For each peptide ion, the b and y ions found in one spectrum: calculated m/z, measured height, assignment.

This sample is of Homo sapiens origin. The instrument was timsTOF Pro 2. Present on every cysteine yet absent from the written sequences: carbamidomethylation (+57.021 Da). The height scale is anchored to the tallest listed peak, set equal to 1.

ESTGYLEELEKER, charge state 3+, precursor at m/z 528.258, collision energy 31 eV
402.217 0.665 [y6++]
432.257 0.515 [y3]
466.738 0.081 [y7++]
523.280 0.593 [y8++]
561.299 0.485 [y4]
604.812 1.000 [y9++]
633.322 0.570 [y10++]
674.383 0.446 [y5]
683.846 0.524 [y11++]
727.362 0.296 [y12++]
803.426 0.729 [y6]
932.468 0.840 [y7]
1045.552 0.257 [y8]

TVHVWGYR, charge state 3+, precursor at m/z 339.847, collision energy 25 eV
338.182 0.547 [y2]
340.679 0.806 [y5++]
395.204 1.000 [y3]
422.211 0.842 [b7++]
680.352 0.208 [y5]
817.410 0.583 [y6]

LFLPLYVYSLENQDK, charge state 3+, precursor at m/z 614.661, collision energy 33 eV
261.160 0.578 [b2]
390.198 0.899 [y3]
471.297 0.555 [b4]
504.241 0.592 [y4]
633.284 1.000 [y5]
746.368 0.472 [y6]
747.444 0.596 [b6]
791.412 0.679 [y13++]
833.400 0.619 [y7]
846.512 0.211 [b7]
996.463 0.206 [y8]
1095.532 0.349 [y9]